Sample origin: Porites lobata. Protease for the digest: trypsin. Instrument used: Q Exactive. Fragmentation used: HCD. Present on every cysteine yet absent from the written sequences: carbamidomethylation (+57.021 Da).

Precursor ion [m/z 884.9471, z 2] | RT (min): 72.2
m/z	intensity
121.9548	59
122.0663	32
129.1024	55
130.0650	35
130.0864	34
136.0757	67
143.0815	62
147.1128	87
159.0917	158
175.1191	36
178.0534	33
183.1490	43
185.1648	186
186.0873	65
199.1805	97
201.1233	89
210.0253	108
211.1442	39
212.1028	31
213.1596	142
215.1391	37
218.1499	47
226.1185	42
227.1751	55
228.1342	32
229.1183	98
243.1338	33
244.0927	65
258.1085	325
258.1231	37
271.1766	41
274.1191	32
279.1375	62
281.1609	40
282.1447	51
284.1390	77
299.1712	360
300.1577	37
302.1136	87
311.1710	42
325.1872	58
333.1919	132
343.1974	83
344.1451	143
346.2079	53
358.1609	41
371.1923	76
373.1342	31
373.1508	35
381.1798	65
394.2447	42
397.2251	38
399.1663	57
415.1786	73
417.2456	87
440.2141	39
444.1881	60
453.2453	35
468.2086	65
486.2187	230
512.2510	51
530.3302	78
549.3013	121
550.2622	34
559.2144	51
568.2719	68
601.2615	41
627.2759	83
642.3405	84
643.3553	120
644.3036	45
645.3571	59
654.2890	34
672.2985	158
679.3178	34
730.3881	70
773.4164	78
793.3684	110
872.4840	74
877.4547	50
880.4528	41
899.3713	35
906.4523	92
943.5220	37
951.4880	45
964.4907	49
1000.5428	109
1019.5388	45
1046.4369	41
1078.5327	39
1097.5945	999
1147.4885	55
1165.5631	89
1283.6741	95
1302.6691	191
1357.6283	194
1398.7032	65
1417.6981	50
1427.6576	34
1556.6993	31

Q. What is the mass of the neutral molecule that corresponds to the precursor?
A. In daltons, 1767.880, from (m/z − 1.00728) × 2.

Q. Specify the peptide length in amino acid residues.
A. It contains 18 residues.

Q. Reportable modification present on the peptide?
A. The answer is no.

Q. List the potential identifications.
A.
- AADLDWPGAVQDIAGAAK (confidence 99%)

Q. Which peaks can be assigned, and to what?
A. 1097.59: y12+, 299.17: internal AVQ, 258.11: b3+, 486.22: b5+, 672.30: b6+, 159.09: W immonium, 344.15: internal DLD, 549.30: y12++, 1000.54: y11+, 1283.67: y13+, 201.12: y2-NH3+, 147.11: y1+, 417.25: y5+, 642.34: y13++, 343.20: a4+, 773.42: y8+, 530.33: y6+, 371.19: b4+, 872.48: y9+, 568.27: internal PGAVQD, 1398.70: y14+, 468.21: b5-H2O+, 143.08: b2+, 645.36: y7+, 325.19: internal PGAV, 399.17: internal DWP, 129.10: y1-H2O+, 346.21: y4+, 512.25: internal LDWP, 218.15: y2+, 644.30: a6+, 226.12: internal PGA, 271.18: y3-H2O+, 300.16: internal ADL, 943.52: y10+, 453.25: internal PGAVQ, 130.09: y1-NH3+, 654.29: b6-H2O+, 228.13: internal GAV

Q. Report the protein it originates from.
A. Dienelactone hydrolase domain-containing protein (PLOB_00000940, A0ABN8N5V9), residues 82 to 99.

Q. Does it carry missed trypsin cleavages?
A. None.